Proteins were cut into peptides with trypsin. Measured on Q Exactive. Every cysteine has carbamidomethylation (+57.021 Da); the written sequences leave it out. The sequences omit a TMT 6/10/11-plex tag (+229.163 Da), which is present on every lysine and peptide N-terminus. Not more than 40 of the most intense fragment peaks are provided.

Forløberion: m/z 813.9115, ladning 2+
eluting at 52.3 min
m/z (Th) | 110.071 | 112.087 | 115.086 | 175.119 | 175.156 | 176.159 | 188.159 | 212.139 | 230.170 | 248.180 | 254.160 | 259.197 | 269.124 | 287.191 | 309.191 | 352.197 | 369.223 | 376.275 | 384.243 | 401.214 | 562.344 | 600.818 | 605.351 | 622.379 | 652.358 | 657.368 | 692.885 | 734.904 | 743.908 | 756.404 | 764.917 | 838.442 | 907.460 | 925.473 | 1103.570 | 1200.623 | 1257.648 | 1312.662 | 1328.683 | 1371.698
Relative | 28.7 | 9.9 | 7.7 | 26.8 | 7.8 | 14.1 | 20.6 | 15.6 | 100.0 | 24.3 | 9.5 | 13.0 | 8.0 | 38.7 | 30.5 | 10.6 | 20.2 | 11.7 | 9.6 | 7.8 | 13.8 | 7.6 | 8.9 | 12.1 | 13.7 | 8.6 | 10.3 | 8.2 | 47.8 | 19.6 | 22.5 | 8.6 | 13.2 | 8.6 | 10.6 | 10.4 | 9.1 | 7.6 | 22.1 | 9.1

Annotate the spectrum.
- intact tag, 230.17
- b1+, 287.19
- y1+, 175.12
- parent-H3PO4++, 764.92
- y3+, 369.22
- b5+, 652.36
- b7-H3PO4+, 907.46
- a1+, 259.20
- y5+, 622.38
- y3-NH3+, 352.20
- imm(R-NH3), 112.09
- b2+, 384.24
- y2-H2O+, 254.16
- y5-NH3+, 605.35
- b6+, 838.44
- int(PGN), 269.12

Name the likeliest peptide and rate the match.
GPPGNWS(+79.97)PRPPR
Confidence: 0.99

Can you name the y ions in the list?
y1, y3 and y5.